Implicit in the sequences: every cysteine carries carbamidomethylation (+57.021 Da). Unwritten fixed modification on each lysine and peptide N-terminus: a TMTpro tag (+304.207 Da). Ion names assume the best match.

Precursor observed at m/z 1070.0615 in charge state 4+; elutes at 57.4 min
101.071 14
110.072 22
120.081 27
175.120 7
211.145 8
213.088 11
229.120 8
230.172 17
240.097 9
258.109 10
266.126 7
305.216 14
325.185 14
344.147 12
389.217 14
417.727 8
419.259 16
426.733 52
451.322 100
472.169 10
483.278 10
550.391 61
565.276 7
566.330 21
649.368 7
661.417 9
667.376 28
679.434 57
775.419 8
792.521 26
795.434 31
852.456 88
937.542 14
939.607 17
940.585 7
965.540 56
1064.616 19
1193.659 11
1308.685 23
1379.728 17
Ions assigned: y1 +K at 451.322; y2 +V at 550.391; y3 +E at 679.434; y4 +L at 792.521; b1 +N at 419.259; b2 +F at 566.330; b3 +T at 667.376; b4 +Q at 795.434; b5 +G at 852.456; b6 +L at 965.540; b7 +V at 1064.616; b8 +E at 1193.659; b9 +D at 1308.685; b10 +A at 1379.728; y3-H2O at 661.417; b3-H2O at 649.368; a6 at 937.542; internal PL at 211.145; internal PD at 213.088; internal VE at 229.120; internal QE-H2O at 240.097; internal QE at 258.109; internal HQ at 266.126; internal VED at 344.147; internal PDGSD at 472.169; immonium Q at 101.071; immonium H at 110.072; immonium F at 120.081; intact tag at 305.216
Matches:
1. NFTQGLVEDAPDGSDASPLVHQAEVAQQEFLEVK, very likely, 90%
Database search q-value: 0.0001
Taxon: Mus musculus

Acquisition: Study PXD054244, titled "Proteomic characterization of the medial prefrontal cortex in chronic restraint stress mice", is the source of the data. In terms of species, the sample is from Mus musculus. Recorded for this sample: material: medial prefrontal cortex. Digestion: trypsin. Acquisition was done on Orbitrap Fusion Lumos.